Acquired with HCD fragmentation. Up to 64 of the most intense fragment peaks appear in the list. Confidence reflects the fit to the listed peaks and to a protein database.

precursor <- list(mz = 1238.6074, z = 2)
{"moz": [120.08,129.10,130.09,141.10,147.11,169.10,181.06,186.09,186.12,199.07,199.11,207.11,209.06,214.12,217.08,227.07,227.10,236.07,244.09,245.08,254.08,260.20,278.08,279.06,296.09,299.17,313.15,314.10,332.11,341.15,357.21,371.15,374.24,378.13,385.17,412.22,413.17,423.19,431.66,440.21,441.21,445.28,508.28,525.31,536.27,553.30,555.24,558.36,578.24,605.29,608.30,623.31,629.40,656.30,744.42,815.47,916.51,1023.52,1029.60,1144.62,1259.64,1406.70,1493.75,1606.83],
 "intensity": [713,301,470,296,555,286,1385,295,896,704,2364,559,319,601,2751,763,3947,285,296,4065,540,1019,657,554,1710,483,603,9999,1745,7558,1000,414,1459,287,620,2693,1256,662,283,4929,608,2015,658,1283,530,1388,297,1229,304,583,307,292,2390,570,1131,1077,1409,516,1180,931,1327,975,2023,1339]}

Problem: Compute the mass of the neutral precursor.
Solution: It is 2475.200 Da, since (m/z − 1.00728) × 2 gives that value.

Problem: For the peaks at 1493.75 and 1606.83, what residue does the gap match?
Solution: A gap of 113.08 fits leucine or isoleucine (L/I), residue mass 113.08.

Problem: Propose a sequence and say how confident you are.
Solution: DESVPENVLSFDDLTADALANLK (0.99)

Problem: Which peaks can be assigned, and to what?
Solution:
- 314.10: b3-H2O
- 341.15: PEN internal
- 440.21: VPEN internal
- 245.08: b2
- 227.10: PE internal
- 217.08: a2
- 629.40: y6
- 199.11: PE-CO internal
- 1493.75: y14
- 445.28: y4
- 332.11: b3
- 374.24: y3
- 916.51: y9
- 553.30: PENVL internal
- 1606.83: y15
- 1259.64: y12
- 413.17: b4-H2O
- 558.36: y5
- 1029.60: y10
- 744.42: y7
- 815.47: y8
- 260.20: y2
- 357.21: y3-NH3
- 1406.70: y13
- 1144.62: y11
- 186.12: NV-CO internal
- 227.07: b2-H2O
- 120.08: immonium F
- 214.12: NV internal
- 147.11: y1
- 1023.52: y19 2+
- 299.17: LAN internal
- 130.09: y1-NH3
- 129.10: y1-H2O
- 244.09: EN internal
- 186.09: AN internal
- 378.13: FDD internal

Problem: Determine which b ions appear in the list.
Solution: b2 and b3.

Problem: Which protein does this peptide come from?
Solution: Serine--tRNA ligase, cytoplasmic (SARS1, P49591), residues 77 to 99.

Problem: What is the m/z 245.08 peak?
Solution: m/z 245.08 corresponds to b2, i.e. the first 2 residues (DE), charge 1+.

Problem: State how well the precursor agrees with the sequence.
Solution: That is an error of -0.6 ppm, since the calculated m/z is 1238.6081.